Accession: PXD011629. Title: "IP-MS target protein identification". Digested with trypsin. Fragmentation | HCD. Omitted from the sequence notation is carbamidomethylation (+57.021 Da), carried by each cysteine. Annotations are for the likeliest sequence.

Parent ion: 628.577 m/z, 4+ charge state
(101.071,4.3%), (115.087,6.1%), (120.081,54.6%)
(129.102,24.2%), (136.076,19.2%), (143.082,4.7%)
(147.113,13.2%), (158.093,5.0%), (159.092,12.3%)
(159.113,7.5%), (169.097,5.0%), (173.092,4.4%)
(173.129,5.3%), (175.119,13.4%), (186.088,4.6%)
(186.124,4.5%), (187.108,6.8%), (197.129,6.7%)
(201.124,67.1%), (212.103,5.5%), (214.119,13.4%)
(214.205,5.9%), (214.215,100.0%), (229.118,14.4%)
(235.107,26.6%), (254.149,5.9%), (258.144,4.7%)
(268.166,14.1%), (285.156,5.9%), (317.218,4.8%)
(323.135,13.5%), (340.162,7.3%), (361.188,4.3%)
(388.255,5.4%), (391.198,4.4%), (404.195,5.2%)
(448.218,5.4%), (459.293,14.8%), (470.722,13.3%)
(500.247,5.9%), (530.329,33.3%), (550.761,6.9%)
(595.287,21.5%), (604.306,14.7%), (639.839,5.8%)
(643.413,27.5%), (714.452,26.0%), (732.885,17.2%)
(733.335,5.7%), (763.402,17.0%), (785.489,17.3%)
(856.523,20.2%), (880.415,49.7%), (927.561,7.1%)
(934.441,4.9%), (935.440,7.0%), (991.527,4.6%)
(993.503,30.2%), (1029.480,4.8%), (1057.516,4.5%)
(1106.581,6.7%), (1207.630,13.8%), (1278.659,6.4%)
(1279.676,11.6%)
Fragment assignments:
- y1 +K, 147.113
- y5, 604.306
- y7 +FE, 880.415
- y8 +L, 993.503
- y9 +L, 1106.581
- y10 +T, 1207.630
- y11 +A, 1278.659
- y11^2, 639.839
- y13^2 +SV, 732.885
- b5, 595.287
- b8 +PNQ, 934.441
- y1-18, 129.102
- y2-18, 258.144
- b3-18^2, 158.093
- int. PNQ, 340.162
- int. KGFD, 448.218
- Imm-Q, 101.071
- Imm-F, 120.081
Proposed peptide: FKGFDPNQLSVATLLFEGDREK
Confidence in the match: secure, 99%
Lower-ranked matches: none
Elemental formula: C114H175N29O35 | Calculated monoisotopic mass: 2510.2805 Da | Share of listed intensity explained: 32% | Taxon: Homo sapiens | Precursor neutral mass: 2510.279 Da
Probable co-eluting peptide: DIGEGNLSTAAAAALAAAAVK [z=3] - b2 229.118, y3 317.218, y4 388.255, y5 459.293, y6 530.329, y7 643.413, y8 714.452, y9 785.489, y10 856.523, y11 927.561, b11 1029.480